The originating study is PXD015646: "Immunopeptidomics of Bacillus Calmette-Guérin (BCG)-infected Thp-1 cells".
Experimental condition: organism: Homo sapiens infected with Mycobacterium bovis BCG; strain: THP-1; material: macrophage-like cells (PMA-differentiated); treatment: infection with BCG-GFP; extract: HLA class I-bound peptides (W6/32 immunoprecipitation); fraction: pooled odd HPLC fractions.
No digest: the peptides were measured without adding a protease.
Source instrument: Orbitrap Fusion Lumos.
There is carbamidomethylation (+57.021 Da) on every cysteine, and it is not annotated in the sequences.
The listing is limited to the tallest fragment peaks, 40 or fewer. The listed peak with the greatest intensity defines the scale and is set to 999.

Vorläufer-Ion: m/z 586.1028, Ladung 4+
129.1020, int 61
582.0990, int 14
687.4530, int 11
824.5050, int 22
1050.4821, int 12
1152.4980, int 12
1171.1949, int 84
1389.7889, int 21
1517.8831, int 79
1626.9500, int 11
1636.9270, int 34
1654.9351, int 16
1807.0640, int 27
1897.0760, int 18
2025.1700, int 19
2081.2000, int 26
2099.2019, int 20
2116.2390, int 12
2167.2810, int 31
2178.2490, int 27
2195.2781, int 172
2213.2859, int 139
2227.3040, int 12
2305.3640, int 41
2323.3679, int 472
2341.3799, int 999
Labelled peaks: 687.4530 = y6, 824.5050 = y7 +H, 2116.2390 = y17, 1389.7889 = b11, 1517.8831 = b12 +K, 1654.9351 = b13 +H, 1897.0760 = b15 +NK, 2025.1700 = b16 +K, 2195.2781 = b18 +GL, 129.1020 = y1-H2O, 2099.2019 = y17-NH3, 2227.3040 = y18-NH3, 1636.9270 = b13-H2O, 2178.2490 = b18-NH3, 1626.9500 = a13, 2167.2810 = a18, 1171.1949 = p^2, 2341.3799 = p
Peptide matches:
#1 PKFLRNMRFAKKHNKKGLK (good)
Modifications: none
Monoisotopic mass: 2340.3841 Da
Mass error: -0.9 ppm
Intensity explained: 69%
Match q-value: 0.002
Precursor neutral mass: 2340.382 Da
Order taken from the database: P1-K2, F3-K11, N14-K15, G17-L18